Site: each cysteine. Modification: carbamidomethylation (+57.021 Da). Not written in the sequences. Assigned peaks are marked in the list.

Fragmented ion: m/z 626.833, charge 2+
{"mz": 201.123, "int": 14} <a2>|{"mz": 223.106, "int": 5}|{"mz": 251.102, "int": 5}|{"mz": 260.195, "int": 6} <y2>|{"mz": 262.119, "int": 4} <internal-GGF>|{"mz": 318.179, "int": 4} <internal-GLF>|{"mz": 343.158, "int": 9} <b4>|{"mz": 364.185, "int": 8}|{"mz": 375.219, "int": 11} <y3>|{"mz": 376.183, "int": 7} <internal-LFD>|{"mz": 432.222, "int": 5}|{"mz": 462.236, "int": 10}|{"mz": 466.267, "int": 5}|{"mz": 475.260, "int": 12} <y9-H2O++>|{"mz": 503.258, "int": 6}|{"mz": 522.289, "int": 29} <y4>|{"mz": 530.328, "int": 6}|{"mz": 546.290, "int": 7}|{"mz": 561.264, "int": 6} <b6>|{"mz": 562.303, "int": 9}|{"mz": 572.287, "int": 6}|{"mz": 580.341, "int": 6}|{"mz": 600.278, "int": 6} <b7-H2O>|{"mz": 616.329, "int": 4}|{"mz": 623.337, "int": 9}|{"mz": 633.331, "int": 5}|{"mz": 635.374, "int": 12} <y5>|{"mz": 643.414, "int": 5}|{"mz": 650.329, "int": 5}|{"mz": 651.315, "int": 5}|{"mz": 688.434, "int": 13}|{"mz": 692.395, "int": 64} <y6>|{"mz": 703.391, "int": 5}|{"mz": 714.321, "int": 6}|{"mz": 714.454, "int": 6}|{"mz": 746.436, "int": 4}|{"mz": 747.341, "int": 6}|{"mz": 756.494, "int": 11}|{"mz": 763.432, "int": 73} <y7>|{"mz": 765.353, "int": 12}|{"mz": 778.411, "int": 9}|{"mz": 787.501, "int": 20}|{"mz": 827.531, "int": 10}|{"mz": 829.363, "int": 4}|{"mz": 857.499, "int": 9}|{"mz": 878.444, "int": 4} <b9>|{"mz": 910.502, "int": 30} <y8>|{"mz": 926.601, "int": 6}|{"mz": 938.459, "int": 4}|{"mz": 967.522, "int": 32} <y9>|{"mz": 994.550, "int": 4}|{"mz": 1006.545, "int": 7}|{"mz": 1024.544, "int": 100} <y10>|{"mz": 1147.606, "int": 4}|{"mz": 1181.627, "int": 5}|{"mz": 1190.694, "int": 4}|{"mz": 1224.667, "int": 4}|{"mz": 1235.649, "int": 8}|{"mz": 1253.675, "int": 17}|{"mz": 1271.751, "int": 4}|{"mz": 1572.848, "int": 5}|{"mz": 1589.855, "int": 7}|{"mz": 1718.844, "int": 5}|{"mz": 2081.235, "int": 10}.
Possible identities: {"DLGGFAGLFDLK": 0.99}
Modifications: none
Molecular formula: C59H89N13O17
Matched intensity: 57%
Backbone bonds with an ion: 9 of 11
Protein: Trifunctional purine biosynthetic protein adenosine-3 (Gart, Q64737)
Organism: Mus musculus
Measured neutral mass: 1251.651 Da
Order taken from the database: D1-L2, L11-K12

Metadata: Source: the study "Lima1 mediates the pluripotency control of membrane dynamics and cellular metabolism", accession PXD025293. Sample organism: Mus musculus. Digestion enzyme: trypsin. Measurements were performed with timsTOF Pro as the instrument. Charge deconvolution was applied to those fragments whose charge was readable.